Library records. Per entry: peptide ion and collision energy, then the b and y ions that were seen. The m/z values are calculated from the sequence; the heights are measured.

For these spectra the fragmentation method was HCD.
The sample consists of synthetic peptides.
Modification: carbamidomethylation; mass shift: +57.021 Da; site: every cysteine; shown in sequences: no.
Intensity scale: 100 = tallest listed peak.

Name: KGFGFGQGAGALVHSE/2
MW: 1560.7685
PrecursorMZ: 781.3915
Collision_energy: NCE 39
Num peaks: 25
148.06 7 y1
186.12 10 b2
235.09 14 y2
333.19 10 b3
372.15 100 y3
390.21 8 b4
425.71 4 b9++
454.22 6 b10++
471.22 10 y4
489.74 2 b11++
537.28 16 b5
584.30 3 y5
594.30 7 b6
655.34 2 y6
712.36 4 y7
722.36 10 b7
779.38 8 b8
783.40 1 y8
840.42 5 y9
850.42 8 b9
907.44 15 b10
978.48 32 b11
1025.50 2 y11
1091.56 19 b12
1190.63 9 b13

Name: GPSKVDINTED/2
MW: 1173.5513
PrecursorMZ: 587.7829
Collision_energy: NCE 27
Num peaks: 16
134.04 25 y1
155.08 26 b2
235.14 15 b5++
263.09 59 y2
364.14 53 y3
370.21 29 b4
406.22 28 b8++
456.74 54 b9++
469.28 41 b5
478.18 19 y4
521.26 26 b10++
584.30 46 b6
697.39 94 b7
811.43 100 b8
912.48 91 b9
1020.48 13 y9

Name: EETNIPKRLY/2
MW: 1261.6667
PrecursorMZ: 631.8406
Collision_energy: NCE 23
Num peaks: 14
259.09 7 b2
451.27 6 y3
452.27 6 y7++
474.18 14 b4
484.76 6 b8++
502.80 36 y8++
541.30 10 b9++
567.32 8 y9++
579.36 4 y4
587.27 20 b5
676.41 100 y5
789.50 10 y6
903.54 7 y7
1004.59 9 y8

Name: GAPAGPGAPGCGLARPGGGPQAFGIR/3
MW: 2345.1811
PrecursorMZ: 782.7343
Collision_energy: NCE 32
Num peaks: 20
175.12 3 y1
226.12 21 b3
297.16 3 b4
354.18 10 b5
423.24 7 y8++
451.23 11 b6
508.25 1 b7
579.29 4 b8
642.35 2 y13++
727.40 4 y15++
807.42 2 y16++
835.93 6 y17++
884.46 100 y18++
919.98 8 y19++
948.49 10 y20++
997.01 43 y21++
1025.52 34 y22++
1056.56 5 y11
1061.04 16 y23++
1109.57 3 y24++

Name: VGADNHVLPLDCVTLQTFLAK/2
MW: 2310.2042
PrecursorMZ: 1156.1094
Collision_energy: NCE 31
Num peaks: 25
147.11 14 y1
218.15 22 y2
331.23 17 y3
457.20 4 b5
478.30 18 y4
579.35 16 y5
594.26 73 b6
693.33 100 b7
746.37 12 b14++
806.42 98 b8
820.49 7 y7
917.46 8 b17++
921.54 12 y8
1016.55 8 b10
1131.58 13 b11
1180.64 16 y10
1291.61 7 b12
1295.67 4 y11
1390.68 10 b13
1408.75 4 y12
1491.73 4 b14
1505.80 68 y13
1604.81 9 b15
1618.89 27 y14
1717.96 10 y15

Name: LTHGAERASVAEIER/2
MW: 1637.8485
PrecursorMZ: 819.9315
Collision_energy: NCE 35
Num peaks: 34
175.12 100 y1
215.14 6 b2
304.16 8 y2
352.20 17 b3
409.22 8 b4
417.25 39 y3
462.24 6 b9++
480.26 8 b5
511.77 4 b10++
515.79 18 y9++
546.29 5 y4
547.29 11 b11++
580.31 2 y10++
609.30 9 b6
611.81 31 b12++
615.83 4 y11++
617.33 9 y5
644.34 15 y12++
668.35 6 b13++
712.87 21 y13++
716.39 6 y6
732.88 5 b14++
763.39 8 y14++
765.40 8 b7
803.43 18 y7
836.44 2 b8
874.46 27 y8
923.47 3 b9
1022.54 4 b10
1030.56 4 y9
1093.57 6 b11
1222.62 32 b12
1335.70 5 b13
1464.74 20 b14

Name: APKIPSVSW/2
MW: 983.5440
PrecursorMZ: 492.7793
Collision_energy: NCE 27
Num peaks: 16
169.10 5 b2
205.10 76 y1
292.13 100 y2
297.19 9 b3
347.22 2 b7++
390.73 6 b8++
410.28 27 b4
457.26 21 y8++
507.33 2 b5
575.28 11 y5
594.36 4 b6
688.37 2 y6
693.43 30 b7
780.46 22 b8
816.46 5 y7
913.51 2 y8